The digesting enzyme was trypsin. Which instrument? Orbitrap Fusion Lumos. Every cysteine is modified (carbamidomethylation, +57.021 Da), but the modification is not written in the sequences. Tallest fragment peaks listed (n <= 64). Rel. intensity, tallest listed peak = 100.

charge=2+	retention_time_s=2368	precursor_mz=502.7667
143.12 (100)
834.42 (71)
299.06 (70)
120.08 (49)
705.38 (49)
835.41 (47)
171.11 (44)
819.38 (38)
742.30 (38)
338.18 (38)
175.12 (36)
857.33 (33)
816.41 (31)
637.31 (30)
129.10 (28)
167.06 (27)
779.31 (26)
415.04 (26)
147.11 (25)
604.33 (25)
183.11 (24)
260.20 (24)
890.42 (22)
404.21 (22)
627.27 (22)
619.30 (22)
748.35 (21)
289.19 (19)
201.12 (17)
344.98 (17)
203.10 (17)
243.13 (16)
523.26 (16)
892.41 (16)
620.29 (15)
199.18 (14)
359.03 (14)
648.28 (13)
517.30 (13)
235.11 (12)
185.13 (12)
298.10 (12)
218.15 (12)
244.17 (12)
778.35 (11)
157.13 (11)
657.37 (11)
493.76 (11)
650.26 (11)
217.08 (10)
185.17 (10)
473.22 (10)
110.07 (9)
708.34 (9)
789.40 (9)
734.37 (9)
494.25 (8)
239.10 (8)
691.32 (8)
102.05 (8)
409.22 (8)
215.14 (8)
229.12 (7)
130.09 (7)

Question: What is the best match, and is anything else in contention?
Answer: {"AVETSLDAAK": "99%"}

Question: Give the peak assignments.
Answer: immonium E = 102.05 | y1-H2O = 129.10 | y1-NH3 = 130.09 | a2 = 143.12 | y1 = 147.11 | b2 = 171.11 | y2-NH3 = 201.12 | y2 = 218.15 | y3 = 289.19 | y4 = 404.21 | parent-H2O++ = 493.76 | y5 = 517.30 | y6 = 604.33 | y7 = 705.38 | y8-H2O = 816.41 | y8 = 834.42

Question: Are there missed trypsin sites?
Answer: None.

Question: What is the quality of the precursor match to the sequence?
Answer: A theoretical m/z of 502.7666 puts the error at +0.3 ppm.

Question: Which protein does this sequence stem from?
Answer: Pyruvate dehydrogenase E1 component subunit beta (g.36239, A0A1B6GEQ8, Cuerna arida), residues 261 to 270 (other genes whose proteins hold it: 1).

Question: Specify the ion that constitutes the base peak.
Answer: m/z 143.12 is labelled a2, which refers to the first 2 residues (AV), charge 1+, minus CO.